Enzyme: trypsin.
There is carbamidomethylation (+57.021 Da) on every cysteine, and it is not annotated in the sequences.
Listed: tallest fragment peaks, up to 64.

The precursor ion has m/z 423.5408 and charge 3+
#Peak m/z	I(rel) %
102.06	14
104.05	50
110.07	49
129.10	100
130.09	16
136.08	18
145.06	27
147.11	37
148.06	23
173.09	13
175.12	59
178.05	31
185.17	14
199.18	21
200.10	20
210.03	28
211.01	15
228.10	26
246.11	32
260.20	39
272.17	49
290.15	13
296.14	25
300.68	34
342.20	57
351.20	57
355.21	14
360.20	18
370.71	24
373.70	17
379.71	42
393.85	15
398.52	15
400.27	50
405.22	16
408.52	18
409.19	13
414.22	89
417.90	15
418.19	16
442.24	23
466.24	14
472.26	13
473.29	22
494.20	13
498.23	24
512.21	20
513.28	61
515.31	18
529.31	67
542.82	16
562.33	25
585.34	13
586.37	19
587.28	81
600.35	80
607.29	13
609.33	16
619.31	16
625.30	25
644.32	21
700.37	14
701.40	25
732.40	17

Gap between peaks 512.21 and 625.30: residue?
The difference is 113.09, which corresponds to leucine or isoleucine (L/I), residue mass 113.08.

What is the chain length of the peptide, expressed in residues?
It has 12 residues.

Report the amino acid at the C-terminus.
Lysine (K).

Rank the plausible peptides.
1. GTHSELMASHAK, 0.99

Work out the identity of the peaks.
immonium E 102.06
immonium M 104.05
immonium H 110.07
y1-H2O 129.10
y1-NH3 130.09
y1 147.11
b3 296.14
y3 355.21
y4 442.24
b5-H2O 494.20
b5 512.21
y5 513.28
b6-H2O 607.29
b6 625.30
y6 644.32

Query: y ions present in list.
y1, y3, y4, y5 and y6.

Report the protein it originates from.
ABC transporter ATP-binding protein/permease (LB359_00600, A0AAW4Y3B9), residues 552 to 563; it is shared, with other genes numbering 9.

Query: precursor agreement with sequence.
The expected m/z is 423.5399, making the error +2.1 ppm.

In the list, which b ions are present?
b3, b5 and b6.